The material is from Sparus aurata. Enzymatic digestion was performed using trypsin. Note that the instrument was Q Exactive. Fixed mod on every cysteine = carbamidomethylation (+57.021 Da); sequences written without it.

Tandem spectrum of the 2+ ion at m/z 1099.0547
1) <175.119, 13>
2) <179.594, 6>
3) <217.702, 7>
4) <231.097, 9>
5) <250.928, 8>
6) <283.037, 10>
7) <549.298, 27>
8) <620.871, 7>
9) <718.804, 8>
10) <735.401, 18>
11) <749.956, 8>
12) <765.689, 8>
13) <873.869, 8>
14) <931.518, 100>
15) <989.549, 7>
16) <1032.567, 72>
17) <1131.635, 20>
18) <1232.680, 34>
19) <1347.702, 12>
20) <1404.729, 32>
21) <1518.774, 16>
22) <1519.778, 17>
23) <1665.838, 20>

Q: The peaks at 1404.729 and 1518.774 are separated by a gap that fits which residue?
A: Difference 114.045, in line with asparagine (N) (residue mass 114.043).

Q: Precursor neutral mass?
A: Take the m/z, subtract 1.00728, multiply what remains by 2, and you get 2196.095 Da.

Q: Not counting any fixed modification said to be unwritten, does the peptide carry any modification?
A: None to report.

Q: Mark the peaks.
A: y1+ +R (175.12), y5+ (549.30), y7+ +SV (735.40), y9+ +PV (931.52), y10+ +T (1032.57), y11+ +V (1131.64), y12+ +T (1232.68), y13+ +D (1347.70), y14+ +G (1404.73), y15+ +N (1518.77), y16+ +F (1665.84), int(TE) (231.10), y15+ iso1 (1519.78)

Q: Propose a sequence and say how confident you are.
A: LSTETFNGDTVTPVSVSSSLR [high]

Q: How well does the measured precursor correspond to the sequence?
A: Calculation gives m/z 1099.0528, hence an error of +1.7 ppm.

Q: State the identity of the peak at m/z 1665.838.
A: The ion observed at m/z 1665.838 is y16+. It represents the last 16 residues (FNGDTVTPVSVSSSLR), charge 1+.

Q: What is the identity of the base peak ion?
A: At m/z 931.518 the ion is y9+, which denotes the last 9 residues (PVSVSSSLR), charge 1+.